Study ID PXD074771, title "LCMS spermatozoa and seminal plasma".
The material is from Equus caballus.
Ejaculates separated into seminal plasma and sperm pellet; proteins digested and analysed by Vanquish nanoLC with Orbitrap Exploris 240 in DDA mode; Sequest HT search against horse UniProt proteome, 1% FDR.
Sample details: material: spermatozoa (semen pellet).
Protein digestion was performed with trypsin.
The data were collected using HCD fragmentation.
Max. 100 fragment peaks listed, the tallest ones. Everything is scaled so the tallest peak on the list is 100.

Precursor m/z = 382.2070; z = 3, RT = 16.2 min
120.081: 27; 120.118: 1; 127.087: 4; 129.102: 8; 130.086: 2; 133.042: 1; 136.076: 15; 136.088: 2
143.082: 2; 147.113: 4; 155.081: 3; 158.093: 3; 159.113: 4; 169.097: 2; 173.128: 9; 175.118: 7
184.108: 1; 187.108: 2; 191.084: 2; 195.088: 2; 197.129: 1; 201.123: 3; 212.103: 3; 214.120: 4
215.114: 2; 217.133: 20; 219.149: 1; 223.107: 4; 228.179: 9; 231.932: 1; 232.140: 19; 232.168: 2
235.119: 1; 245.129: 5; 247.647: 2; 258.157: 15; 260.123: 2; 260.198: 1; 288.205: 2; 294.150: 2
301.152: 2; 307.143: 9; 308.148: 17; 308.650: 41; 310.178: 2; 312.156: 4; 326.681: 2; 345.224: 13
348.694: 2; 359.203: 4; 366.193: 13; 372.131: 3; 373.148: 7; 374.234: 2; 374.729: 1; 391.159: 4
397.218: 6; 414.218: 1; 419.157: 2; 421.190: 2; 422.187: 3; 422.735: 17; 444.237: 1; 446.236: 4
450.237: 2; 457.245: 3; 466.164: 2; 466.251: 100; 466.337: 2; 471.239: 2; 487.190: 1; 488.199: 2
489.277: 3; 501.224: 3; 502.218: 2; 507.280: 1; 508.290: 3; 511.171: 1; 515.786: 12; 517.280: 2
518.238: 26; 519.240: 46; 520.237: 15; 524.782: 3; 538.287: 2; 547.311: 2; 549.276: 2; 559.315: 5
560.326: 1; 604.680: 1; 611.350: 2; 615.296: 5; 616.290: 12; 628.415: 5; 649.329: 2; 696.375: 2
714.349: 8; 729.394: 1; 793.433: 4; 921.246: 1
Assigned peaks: 466.25 y8++, 422.74 y7++, 258.16 y4++, 366.19 y6++, 515.79 y9++, 714.35 y6-NH3, 175.12 y1, 359.20 y3, 214.12 b3, 457.25 y8-H2O++, 158.09 y1-NH3, 301.15 b4, 414.22 y7-NH3++
Assignment: GGVSITDRPSR (prob. 99%)
Explained intensity: 29% | Cleavages seen: 7 of 10 | Protein: Amine oxidase (LOC100147151, F7CWC8) | Residues: 370-380 | Species: Equus caballus | Neutral mass: 1143.599 Da